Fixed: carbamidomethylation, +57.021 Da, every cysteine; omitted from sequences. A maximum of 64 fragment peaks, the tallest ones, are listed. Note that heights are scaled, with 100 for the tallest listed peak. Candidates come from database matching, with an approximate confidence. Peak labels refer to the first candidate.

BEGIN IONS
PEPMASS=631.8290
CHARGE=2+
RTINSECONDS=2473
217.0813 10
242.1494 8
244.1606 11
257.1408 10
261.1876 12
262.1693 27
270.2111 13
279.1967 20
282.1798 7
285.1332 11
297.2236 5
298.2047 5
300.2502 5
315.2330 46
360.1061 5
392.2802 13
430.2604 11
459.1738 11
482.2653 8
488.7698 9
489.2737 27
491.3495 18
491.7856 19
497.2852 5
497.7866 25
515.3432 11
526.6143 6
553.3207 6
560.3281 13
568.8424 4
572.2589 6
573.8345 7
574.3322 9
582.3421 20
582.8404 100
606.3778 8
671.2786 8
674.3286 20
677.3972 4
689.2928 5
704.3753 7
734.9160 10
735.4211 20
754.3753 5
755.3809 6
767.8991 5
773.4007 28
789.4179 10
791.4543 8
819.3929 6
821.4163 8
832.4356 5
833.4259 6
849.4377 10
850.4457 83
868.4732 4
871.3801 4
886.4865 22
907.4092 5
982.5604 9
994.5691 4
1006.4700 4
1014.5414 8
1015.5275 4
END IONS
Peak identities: 582.8404 parent-H3PO4(2+), 850.4457 y7, 315.2330 b3-H3PO4, 773.4007 b7-H3PO4, 262.1693 y2-NH3, 886.4865 b8-H3PO4, 279.1967 y2, 674.3286 b6-H3PO4, 735.4211 y6, 491.7856 y8(2+), 491.3495 y4, 392.2802 y3, 261.1876 y2-H2O, 430.2604 b4-H3PO4, 459.1738 internal DEDV, 982.5604 y8, 1014.5414 b9-H3PO4, 242.1494 internal LQ, 606.3778 y5, 833.4259 y7-NH3, 832.4356 y7-H2O, 360.1061 internal DED, 871.3801 b7
ID: S[+79.9663]LK[+4.0251]DEDVLQK[+4.0251], 99%
Modifications: phosphorylation on S1, a SILAC label on K3 and a SILAC label on K10; Monoisotopic mass: 1261.6407 Da; Precursor error: +2.2 ppm; Explained intensity: 59%; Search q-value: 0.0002; Neutral mass: 1261.643 Da; Order not fixed by the main ion series: S1-L2, Q9-K10

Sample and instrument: Species: Homo sapiens. Sample details: strain: Jurkat (CD22BBz CAR clone) co-incubated with NALM6; material: cells; time: 15 min co-incubation; extract: phosphopeptides (TiO2 and Fe-NTA enrichment); fraction: high pH fraction 5. Digestion was done with trypsin. Fragmentation was carried out by HCD, with Q Exactive HF-X as the instrument.